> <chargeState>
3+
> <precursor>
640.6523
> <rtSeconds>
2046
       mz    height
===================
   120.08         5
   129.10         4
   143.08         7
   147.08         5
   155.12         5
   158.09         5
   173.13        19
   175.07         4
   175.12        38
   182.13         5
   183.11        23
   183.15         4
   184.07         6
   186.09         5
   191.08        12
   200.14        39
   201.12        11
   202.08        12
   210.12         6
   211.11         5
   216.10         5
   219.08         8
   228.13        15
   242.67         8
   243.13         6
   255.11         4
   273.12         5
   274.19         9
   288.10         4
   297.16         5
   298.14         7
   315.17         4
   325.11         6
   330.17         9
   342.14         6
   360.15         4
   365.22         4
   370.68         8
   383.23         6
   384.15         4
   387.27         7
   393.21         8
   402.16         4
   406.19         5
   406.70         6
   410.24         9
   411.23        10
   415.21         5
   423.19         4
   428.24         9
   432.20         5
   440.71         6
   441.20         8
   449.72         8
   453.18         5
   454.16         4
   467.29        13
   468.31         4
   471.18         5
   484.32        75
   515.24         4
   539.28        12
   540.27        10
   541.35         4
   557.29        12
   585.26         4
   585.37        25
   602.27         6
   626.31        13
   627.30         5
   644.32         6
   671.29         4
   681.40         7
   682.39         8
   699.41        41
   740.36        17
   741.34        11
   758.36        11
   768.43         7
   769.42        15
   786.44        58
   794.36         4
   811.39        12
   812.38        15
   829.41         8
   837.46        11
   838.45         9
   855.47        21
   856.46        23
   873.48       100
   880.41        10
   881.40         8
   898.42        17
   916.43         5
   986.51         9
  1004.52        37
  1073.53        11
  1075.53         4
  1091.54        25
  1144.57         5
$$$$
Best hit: QVSLESNASMSSNTPLVR
Chance of being right: 99%
Next best: none close
Mass error: -3.5 ppm
Intensity explained: 81%
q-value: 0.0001
Protein match: Fibroblast growth factor receptor 3 (FGFR3, P22607)
Position in protein: 422-439
Species: Homo sapiens
Observed mass: 1918.935 Da
Order taken from the database: Q1-V2
Peak assignments: int SS-CO 147.08, y1-NH3 158.09, int SL-CO 173.13, int SS 175.07, y1 175.12, int SL-H2O 183.11, int SN-H2O 184.07, int NA 186.09, int SM-CO 191.08, a2 200.14, int SL 201.12, int SN 202.08, b2-H2O 210.12, b2-NH3 211.11, int NT 216.10, int SM 219.08, b2 228.13, y4++ 242.67, int LE 243.13, int SNA-H2O 255.11, int SNA 273.12, y2 274.19, b3-H2O 297.16, b3-NH3 298.14, b3 315.17, int SLE 330.17, int SNAS 360.15, y3 387.27, b4-H2O 410.24, b4-NH3 411.23, b4 428.24, y4-NH3 467.29, y4 484.32, b5-H2O 539.28, b5-NH3 540.27, b5 557.29, y5 585.37, b6-H2O 626.31, b6-NH3 627.30, b6 644.32, y6-H2O 681.40, y6-NH3 682.39, y6 699.41, b7-H2O 740.36, b7-NH3 741.34, b7 758.36, y7-H2O 768.43, y7-NH3 769.42, y7 786.44, b8-H2O 811.39, b8-NH3 812.38, y8-H2O 855.47, y8-NH3 856.46, y8 873.48, b9-H2O 898.42, b9 916.43, y9-H2O 986.51, y9 1004.52, y10-H2O 1073.53, y10 1091.54, y11-H2O 1144.57

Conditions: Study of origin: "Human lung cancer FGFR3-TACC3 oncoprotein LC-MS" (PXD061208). Derived from Homo sapiens. The digestion used trypsin. Note that the data were acquired on Orbitrap Exploris 480 with HCD fragmentation.